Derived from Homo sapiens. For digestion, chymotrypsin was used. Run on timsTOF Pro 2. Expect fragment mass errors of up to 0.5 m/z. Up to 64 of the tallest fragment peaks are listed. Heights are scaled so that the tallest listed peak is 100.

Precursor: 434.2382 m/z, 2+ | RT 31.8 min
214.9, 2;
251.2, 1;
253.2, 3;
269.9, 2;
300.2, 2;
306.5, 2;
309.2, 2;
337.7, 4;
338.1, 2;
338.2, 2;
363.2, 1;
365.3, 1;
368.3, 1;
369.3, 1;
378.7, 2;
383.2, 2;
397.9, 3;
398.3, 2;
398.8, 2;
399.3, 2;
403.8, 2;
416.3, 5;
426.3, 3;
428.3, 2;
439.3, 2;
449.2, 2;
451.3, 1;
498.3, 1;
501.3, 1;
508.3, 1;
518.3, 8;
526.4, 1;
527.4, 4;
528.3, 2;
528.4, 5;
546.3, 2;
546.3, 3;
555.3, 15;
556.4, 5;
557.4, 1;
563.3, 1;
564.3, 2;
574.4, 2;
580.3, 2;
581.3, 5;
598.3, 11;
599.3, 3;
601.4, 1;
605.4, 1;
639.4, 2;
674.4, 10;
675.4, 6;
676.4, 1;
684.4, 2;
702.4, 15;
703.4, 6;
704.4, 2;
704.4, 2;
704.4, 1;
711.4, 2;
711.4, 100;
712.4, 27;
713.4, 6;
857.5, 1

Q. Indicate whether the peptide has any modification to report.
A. None to report.

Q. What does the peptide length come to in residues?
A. Residue count: 7.

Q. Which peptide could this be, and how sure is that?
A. GVLREFF - high, 98%

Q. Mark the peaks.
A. 598.3 = y(4), 711.4 = y(5), 426.3 = b(4), 555.3 = b(5), 702.4 = b(6), 581.3 = y(4)-NH3, 253.2 = b(3)-NH3, 684.4 = b(6)-H2O, 527.4 = a(5), 674.4 = a(6), 556.4 = b(5) isotope, 599.3 = y(4) isotope, 703.4 = b(6) isotope, 712.4 = y(5) isotope

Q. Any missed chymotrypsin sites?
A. Total missed: 2 (after L3 and F6).

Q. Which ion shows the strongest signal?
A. m/z 711.4 represents y(5), namely the last 5 residues (LREFF), charge 1+.